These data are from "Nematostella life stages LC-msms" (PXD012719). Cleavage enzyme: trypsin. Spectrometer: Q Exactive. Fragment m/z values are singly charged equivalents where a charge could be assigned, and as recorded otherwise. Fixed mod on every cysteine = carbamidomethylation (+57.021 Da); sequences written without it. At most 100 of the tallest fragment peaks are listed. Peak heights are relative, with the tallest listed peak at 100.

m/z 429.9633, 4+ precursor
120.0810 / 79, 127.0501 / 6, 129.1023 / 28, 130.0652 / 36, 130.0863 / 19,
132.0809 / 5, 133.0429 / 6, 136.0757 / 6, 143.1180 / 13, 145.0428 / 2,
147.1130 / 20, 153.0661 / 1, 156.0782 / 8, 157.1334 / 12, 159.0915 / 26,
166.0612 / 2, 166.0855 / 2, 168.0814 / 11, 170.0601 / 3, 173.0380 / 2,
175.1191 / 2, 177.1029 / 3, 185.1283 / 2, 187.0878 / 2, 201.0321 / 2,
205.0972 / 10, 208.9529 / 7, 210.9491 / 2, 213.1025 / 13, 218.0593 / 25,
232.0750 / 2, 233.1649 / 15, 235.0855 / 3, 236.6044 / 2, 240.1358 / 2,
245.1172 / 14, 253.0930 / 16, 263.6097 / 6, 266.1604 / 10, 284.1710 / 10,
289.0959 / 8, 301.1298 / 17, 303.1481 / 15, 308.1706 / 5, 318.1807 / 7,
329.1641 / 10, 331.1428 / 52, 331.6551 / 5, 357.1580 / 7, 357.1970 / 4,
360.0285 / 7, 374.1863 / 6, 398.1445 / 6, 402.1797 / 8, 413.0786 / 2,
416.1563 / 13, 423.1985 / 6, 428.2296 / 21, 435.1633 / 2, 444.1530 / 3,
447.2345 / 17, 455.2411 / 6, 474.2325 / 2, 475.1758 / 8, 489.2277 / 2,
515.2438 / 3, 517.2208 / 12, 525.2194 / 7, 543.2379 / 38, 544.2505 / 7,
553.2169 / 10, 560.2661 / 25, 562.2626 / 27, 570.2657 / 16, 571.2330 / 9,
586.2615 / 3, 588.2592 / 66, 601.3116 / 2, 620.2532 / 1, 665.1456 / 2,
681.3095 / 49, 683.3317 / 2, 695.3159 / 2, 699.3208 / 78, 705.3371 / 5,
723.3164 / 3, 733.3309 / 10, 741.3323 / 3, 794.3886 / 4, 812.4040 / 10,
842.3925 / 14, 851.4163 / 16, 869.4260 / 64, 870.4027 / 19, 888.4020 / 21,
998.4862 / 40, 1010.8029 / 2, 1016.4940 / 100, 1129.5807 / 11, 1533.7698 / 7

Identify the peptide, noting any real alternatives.
CGIWAIFGIHDYHK
Conf.: 99%

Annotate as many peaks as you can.
1016.4940 -> y8; 120.0810 -> F immonium; 699.3208 -> y5; 588.2592 -> b5; 869.4260 -> y7; 331.1428 -> b3; 681.3095 -> y5-H2O; 998.4862 -> y8-H2O; 129.1023 -> y1-H2O; 562.2626 -> y4; 159.0915 -> W immonium; 218.0593 -> b2; 560.2661 -> a5; 428.2296 -> internal GIWA; 147.1130 -> y1; 130.0863 -> y1-NH3; 301.1298 -> internal YH; 447.2345 -> y3; 253.0930 -> internal HD; 851.4163 -> y7-H2O; 303.1481 -> a3; 416.1563 -> internal HDY; 517.2208 -> b4; 157.1334 -> internal AI-CO; 1129.5807 -> y9; 284.1710 -> y2; 812.4040 -> y6; 266.1604 -> y2-H2O; 205.0972 -> internal FG; 553.2169 -> internal HDYH; 544.2505 -> y4-H2O; 318.1807 -> internal IFG; 455.2411 -> internal FGIH; 136.0757 -> Y immonium; 133.0429 -> a1; 423.1985 -> internal GIHD; 308.1706 -> internal GIH; 794.3886 -> y6-H2O; 177.1029 -> internal FG-CO; 185.1283 -> internal AI; 489.2277 -> a4; 683.3317 -> b6-H2O

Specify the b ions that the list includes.
b2, b3, b4 and b5.

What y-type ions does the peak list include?
y1, y2, y3, y4, y5, y6, y7, y8 and y9.

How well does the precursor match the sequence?
We calculate m/z 429.9633, so the error is -0.1 ppm.

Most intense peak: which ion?
That's y8 at m/z 1016.4940, in other words the last 8 residues (FGIHDYHK), charge 1+.